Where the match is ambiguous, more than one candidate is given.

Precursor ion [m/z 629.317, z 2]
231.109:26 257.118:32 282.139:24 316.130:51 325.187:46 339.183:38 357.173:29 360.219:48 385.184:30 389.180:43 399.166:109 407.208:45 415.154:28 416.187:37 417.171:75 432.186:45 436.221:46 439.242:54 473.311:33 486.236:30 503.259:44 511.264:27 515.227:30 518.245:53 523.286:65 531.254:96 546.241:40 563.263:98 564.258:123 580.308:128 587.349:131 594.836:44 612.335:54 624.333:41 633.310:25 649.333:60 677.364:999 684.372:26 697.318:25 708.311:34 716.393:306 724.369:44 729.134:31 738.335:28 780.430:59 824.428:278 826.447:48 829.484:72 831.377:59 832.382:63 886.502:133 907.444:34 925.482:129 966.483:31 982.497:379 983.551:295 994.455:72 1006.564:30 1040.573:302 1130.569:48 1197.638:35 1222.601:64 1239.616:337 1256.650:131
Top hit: QFGTFPGNYVK (high, 99%)
Elemental formula: C60H84N14O16; Theoretical neutral mass: 1256.6190 Da; Matched intensity: 42%; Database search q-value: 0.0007; From protein: Sorbin and SH3 domain-containing protein 1 (SORBS1, Q9BX66); Species: Homo sapiens; Precursor neutral mass: 1256.619 Da
Peak labels:
b3-NH3	316.130
y6++	339.183
b4-H2O	416.187
b4-NH3	417.171
PGNY internal	432.186
y4	523.286
PGNYV internal	531.254
b5-H2O	563.263
y5	580.308
y6	677.364
y7	824.428
b8-H2O	831.377
b8-H2O isotope	832.382
y8	925.482
y9	982.497

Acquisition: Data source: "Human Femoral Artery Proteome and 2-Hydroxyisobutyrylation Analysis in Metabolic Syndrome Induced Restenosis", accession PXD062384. Organism(s): Homo sapiens. Protein cleavage by trypsin. The instrument was timsTOF Pro. The software merged each recognised isotope cluster into one peak at charge 1.